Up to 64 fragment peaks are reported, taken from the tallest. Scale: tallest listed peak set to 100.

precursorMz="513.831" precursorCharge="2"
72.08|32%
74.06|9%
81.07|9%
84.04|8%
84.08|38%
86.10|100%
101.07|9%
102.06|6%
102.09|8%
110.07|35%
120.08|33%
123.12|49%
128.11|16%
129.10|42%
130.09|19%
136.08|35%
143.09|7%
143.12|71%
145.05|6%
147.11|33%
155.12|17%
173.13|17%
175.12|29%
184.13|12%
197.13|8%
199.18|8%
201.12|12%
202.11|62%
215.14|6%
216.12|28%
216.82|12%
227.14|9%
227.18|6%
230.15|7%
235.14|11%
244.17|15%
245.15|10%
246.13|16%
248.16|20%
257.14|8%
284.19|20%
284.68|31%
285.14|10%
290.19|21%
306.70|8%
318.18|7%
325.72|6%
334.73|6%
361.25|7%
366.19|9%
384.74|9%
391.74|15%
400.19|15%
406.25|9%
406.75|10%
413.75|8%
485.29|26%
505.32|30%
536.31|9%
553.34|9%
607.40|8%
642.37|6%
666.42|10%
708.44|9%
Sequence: (+26.02)-KGDLLILTK (uncertain, 50%)
Fragment annotation:
y1	147.11
y2	248.16
y3	361.25
b1	155.12
b5	553.34
b6	666.42
y1-H2O	129.10
y1-NH3	130.09
y2-H2O	230.15
b5-NH3	536.31
precursor-NH3++	505.32
immonium T	74.06
immonium K-NH3	84.08
immonium L/I	86.10

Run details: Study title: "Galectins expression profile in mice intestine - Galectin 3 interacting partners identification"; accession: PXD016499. organism=Mus musculus. The sample: strain: C57BL/6; material: jejunum enterocytes. The proteins underwent trypsin digestion. Fragmentation type: HCD.